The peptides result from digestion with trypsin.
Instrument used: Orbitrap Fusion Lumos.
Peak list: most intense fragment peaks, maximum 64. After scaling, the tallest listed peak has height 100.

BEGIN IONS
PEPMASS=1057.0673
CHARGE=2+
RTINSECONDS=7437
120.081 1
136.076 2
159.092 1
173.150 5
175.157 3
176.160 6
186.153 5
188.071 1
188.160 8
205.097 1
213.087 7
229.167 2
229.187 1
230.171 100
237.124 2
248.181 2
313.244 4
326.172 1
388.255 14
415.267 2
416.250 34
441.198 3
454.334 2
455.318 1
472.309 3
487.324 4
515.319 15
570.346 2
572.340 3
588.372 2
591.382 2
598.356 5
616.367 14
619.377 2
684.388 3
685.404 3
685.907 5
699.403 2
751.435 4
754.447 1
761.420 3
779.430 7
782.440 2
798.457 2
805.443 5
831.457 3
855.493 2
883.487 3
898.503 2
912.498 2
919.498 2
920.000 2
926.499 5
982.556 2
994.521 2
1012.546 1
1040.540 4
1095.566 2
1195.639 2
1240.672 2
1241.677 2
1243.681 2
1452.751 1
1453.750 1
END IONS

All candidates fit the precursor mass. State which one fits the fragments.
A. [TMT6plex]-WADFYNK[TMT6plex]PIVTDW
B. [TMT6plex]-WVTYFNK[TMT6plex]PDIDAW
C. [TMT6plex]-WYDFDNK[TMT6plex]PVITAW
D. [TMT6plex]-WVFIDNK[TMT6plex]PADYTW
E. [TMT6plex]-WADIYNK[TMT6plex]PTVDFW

The peptide is [TMT6plex]-WVTYFNK[TMT6plex]PDIDAW (B). Tally of matched b and y ions: 2 for A, 10 for B, 3 for C, 3 for D and 2 for E.

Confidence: 0.99
Fragment annotation: 205.097 (y1); 416.250 (b1); 515.319 (b2); 616.367 (b3); 779.430 (b4); 926.499 (b5); 1040.540 (b6); 699.403 (b7(2+)); 805.443 (b9(2+)); 919.498 (b11(2+)); 598.356 (b3-H2O); 761.420 (b4-H2O); 388.255 (a1); 487.324 (a2); 588.372 (a3); 751.435 (a4); 898.503 (a5); 1012.546 (a6); 326.172 (int PDI); 441.198 (int PDID); 570.346 (int K[TMT6plex]PD); 619.377 (int FNK[TMT6plex]); 684.388 (int NK[TMT6plex]PD); 782.440 (int YFNK[TMT6plex]); 120.081 (imm(F)); 136.076 (imm(Y)); 159.092 (imm(W)); 230.171 (cleaved tag); 920.000 (b11(2+) M+1)